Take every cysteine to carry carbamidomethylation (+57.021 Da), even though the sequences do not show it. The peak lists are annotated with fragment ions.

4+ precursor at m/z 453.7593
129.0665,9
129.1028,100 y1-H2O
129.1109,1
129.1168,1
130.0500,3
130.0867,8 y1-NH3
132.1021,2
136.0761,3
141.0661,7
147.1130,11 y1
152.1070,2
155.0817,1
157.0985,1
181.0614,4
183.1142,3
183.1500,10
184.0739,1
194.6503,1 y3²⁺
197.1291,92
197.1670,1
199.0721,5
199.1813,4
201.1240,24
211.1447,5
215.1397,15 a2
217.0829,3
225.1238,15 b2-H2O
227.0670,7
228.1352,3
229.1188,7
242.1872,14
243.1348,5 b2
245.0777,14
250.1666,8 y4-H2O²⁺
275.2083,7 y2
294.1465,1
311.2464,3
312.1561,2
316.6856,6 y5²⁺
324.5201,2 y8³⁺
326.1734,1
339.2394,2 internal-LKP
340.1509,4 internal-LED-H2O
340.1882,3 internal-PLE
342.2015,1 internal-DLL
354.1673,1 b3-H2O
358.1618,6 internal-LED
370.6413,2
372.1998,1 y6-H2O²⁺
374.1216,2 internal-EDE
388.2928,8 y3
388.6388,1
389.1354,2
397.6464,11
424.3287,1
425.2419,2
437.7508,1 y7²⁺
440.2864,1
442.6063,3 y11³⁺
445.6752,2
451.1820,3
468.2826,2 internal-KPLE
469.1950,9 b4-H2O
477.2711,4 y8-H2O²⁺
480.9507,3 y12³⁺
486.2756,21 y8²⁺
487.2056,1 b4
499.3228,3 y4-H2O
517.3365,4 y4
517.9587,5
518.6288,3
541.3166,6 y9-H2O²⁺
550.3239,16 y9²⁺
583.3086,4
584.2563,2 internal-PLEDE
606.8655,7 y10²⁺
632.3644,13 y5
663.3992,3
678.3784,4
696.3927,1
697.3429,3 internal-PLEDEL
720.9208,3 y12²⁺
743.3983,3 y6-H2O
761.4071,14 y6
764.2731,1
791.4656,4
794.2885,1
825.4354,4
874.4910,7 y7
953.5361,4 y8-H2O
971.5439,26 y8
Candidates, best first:
1. ELEDLLKPLEDELKK [firm, 99%]
Molecular formula: C81H138N18O28
Error: +8.4 ppm
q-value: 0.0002
Source protein: Nucleoporin NSP1-like C-terminal domain-containing protein (NEMVEDRAFT_v1g233147, A7SFN3)
Organism: Nematostella vectensis
Neutral mass: 1811.008 Da

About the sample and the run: The sample derives from Nematostella vectensis. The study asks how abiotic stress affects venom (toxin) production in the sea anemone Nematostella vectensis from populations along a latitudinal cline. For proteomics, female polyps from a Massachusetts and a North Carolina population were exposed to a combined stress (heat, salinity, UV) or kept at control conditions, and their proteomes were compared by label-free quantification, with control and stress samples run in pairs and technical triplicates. Three female polyps per tube frozen in liquid nitrogen, lysed in 8 M urea/400 mM ammonium bicarbonate, centrifuged, BCA assay; 10 µg protein analysed by LC-MS/MS on Q Exactive Plus, label-free quantification, technical triplicates. Sample conditions: material: whole polyps (3 females pooled); strain: North Carolina population; treatment: control (20 °C, normal conditions). Digested with trypsin. MS2 fragmentation method: HCD.